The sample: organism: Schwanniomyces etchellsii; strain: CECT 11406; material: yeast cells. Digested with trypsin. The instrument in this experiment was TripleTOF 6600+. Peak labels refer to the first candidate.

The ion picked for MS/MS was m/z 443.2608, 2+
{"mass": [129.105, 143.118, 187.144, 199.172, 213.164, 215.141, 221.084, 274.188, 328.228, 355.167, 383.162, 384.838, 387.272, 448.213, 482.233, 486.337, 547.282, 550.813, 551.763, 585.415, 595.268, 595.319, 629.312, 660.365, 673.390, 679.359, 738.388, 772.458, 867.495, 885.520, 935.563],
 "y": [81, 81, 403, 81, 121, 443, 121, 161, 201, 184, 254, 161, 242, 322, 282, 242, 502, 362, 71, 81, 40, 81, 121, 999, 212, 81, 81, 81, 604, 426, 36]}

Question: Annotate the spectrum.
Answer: y2 274.188, y3 387.272, y4 486.337, y5 585.415, b4-NH3 383.162, b5-NH3 482.233, b6-NH3 595.319, precursor 885.520

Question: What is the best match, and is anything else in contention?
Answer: QGDVVLVR
Conf.: 98%
Could also be: none in contention

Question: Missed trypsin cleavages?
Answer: No site was missed.